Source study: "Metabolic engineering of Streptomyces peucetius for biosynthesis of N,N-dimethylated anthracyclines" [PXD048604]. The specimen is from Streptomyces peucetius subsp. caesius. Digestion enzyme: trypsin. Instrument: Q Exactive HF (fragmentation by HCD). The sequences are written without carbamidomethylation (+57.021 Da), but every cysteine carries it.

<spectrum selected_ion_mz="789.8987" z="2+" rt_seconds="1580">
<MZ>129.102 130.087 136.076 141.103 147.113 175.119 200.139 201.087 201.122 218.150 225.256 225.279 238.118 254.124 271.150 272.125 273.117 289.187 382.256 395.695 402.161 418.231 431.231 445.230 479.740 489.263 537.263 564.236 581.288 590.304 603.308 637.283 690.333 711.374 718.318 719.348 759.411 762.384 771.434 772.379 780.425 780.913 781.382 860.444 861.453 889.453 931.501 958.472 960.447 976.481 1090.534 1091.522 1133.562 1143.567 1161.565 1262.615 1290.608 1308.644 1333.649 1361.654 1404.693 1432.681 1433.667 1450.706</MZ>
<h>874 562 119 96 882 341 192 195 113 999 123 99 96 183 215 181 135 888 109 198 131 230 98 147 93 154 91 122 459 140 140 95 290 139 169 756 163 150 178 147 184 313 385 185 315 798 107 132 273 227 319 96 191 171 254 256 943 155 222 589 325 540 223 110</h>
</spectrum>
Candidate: NRYGVEAVSNAEAAK
Estimated probability: 99%
Other contenders: none
PTMs: none; Molecular formula: C66H107N21O24; Precursor mass error: +1.9 ppm; Bond coverage: 11 of 14; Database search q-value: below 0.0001; Measured neutral mass: 1577.783 Da; Order taken from the database: N1-R2, Y3-V5
Marked peaks:
129.10	y1-H2O
130.09	y1-NH3
136.08	imm(Y)
147.11	y1
200.14	y2-H2O
201.09	internal-EA
201.12	y2-NH3
218.15	y2
254.12	b2-NH3
271.15	b2
272.13	internal-AEA
273.12	internal-SNA
289.19	y3
395.70	b7++
402.16	internal-SNAE
418.23	y4
445.23	b8++
479.74	b9-H2O++
489.26	y5
581.29	b11++
590.30	b5
603.31	y6
719.35	b6
772.38	b7-H2O
781.38	precursor-NH3++
860.44	y9
861.45	a8
889.45	b8
958.47	b9-H2O
976.48	b9
1090.53	b10
1133.56	a11
1143.57	b11-H2O
1161.57	b11
1262.62	a12
1290.61	b12
1308.64	y13
1333.65	a13
1361.65	b13
1404.69	a14
1432.68	b14